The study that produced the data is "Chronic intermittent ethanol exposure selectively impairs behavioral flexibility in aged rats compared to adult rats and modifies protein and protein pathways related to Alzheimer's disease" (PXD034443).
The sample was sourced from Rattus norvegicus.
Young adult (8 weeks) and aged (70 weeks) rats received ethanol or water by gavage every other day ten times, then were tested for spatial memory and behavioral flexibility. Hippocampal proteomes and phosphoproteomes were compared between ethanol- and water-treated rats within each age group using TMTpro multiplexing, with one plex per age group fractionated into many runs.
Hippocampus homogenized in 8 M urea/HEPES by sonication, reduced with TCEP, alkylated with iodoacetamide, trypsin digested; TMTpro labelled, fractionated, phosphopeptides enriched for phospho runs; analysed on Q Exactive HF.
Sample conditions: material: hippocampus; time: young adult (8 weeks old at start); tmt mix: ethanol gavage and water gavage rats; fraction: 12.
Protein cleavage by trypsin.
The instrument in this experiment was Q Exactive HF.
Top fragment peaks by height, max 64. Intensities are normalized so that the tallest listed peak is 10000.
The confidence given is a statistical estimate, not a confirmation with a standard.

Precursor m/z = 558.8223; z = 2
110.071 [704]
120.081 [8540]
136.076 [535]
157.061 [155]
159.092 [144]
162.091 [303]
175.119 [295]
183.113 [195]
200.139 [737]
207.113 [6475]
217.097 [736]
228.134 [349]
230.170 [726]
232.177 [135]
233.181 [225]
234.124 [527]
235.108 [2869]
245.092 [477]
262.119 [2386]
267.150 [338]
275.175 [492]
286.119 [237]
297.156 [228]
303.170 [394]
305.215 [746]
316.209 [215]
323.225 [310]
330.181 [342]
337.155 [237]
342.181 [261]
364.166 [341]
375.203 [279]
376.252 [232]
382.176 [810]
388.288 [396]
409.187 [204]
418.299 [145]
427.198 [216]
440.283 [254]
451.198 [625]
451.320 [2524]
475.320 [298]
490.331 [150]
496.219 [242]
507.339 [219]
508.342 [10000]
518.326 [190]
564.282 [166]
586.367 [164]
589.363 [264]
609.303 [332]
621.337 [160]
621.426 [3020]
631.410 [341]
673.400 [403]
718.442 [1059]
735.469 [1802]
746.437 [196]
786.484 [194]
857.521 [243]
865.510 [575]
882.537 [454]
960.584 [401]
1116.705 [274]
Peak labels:
451.32	y1
508.34	y2
621.43	y3
735.47	y4
882.54	y5
235.11	b2
382.18	b3
496.22	b4
609.30	b5
490.33	y2-H2O
718.44	y4-NH3
865.51	y5-NH3
217.10	b2-H2O
364.17	b3-H2O
207.11	a2
200.14	int. NL-CO
228.13	int. NL
234.12	int. FN-CO
262.12	int. FN
375.20	int. FNL
409.19	int. FFN
120.08	imm F
305.22	tag ion
Rank 1: SFFNLGK(tmtpro) [0.98]
Modified residues: a TMTpro tag on K7
Matched intensity: 79%
Cleavages seen: 5 of 6
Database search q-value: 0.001
Source protein: Rho GTPase activating protein 32 (Arhgap32, A0ABK0LN08)
Protein positions: 687-693
Observed mass: 1115.630 Da